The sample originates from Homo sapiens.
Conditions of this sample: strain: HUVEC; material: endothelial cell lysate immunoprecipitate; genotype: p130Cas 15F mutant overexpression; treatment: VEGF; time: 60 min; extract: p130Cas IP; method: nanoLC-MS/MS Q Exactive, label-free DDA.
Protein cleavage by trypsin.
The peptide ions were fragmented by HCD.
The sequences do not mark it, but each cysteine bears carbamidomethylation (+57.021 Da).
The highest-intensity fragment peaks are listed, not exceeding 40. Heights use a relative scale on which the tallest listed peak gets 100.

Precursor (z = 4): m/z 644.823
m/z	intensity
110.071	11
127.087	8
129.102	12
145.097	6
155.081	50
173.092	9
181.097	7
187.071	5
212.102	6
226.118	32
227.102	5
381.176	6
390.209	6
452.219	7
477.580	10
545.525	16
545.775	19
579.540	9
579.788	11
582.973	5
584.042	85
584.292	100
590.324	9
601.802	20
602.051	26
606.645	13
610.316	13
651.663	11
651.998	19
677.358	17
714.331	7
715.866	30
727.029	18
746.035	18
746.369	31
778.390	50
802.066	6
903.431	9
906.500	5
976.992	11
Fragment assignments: {"y3": 390.21, "y5": 590.32, "y6": 677.36, "y8": 906.50, "y11++": 610.32, "y13++": 715.87, "y13+++": 477.58, "y19++": 976.99, "y19+++": 651.66, "y21+++": 727.03, "y22+++": 746.04, "y23++++": 584.04, "y24+++": 802.07, "b2": 173.09, "y11-NH3++": 601.80, "b2-H2O": 155.08, "b3-H2O": 226.12, "a2": 145.10, "internal EG": 187.07, "internal PN": 212.10, "internal PE": 227.10, "internal PGPE": 381.18, "immonium H": 110.07, "y23++++ M+1": 584.29, "y19+++ M+1": 652.00, "y22+++ M+1": 746.37}
Potential peptides:
1. ATAPGPEGGGTLHPNPTDKTSSIQSR (high)
Mods: none; Chemical formula: C107H174N34O40; Bond coverage: 11 of 25; From protein: Breast cancer anti-estrogen resistance protein 1 (BCAR1, P56945); Residues: 610-635; Species: Homo sapiens; Neutral mass: 2575.263 Da